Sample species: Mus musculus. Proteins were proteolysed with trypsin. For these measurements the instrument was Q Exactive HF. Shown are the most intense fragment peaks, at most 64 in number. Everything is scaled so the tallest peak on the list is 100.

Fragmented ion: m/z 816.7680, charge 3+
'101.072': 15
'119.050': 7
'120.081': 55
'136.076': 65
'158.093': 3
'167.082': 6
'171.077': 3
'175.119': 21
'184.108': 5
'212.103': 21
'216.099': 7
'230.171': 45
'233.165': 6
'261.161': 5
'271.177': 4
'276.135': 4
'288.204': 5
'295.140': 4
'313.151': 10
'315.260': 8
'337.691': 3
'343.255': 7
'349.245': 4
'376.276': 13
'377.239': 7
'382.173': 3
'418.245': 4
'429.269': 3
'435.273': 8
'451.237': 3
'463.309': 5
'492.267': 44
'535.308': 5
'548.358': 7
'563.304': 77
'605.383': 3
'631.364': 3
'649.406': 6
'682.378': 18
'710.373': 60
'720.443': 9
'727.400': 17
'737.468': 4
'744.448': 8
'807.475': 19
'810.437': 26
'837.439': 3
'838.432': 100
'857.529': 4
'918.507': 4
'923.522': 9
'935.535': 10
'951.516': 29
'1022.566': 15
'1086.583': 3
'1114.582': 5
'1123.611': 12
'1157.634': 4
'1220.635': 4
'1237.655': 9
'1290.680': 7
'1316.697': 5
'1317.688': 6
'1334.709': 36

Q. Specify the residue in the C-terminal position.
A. R, arginine.

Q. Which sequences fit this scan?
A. {"[TMT6plex]-FDAFQLYPNTSQSATLFLR": "firm, 99%"}

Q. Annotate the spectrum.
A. {"y1": 175.119, "y2": 288.204, "y3": 435.273, "y4": 548.358, "y5": 649.406, "y6": 720.443, "y7": 807.475, "y8": 935.535, "y9": 1022.566, "y10": 1123.611, "y11": 1237.655, "y12": 1334.709, "b1": 377.239, "b2": 492.267, "b3": 563.304, "b4": 710.373, "b5": 838.432, "b6": 951.516, "b7": 1114.582, "y1-NH3": 158.093, "y2-NH3": 271.177, "y3-NH3": 418.245, "y8-NH3": 918.507, "y11-NH3": 1220.635, "y12-H2O": 1316.697, "y12-NH3": 1317.688, "a1": 349.245, "a3": 535.308, "a4": 682.378, "a5": 810.437, "a6": 923.522, "a7": 1086.583, "internal PN-CO": 184.108, "internal PN": 212.103, "internal NT": 216.099, "internal LF-CO": 233.165, "internal LF": 261.161, "internal FQ": 276.135, "internal PNT-H2O": 295.140, "internal PNT": 313.151, "Imm-Q": 101.072, "Imm-F": 120.081, "Imm-Y": 136.076, "tag ion": 230.171}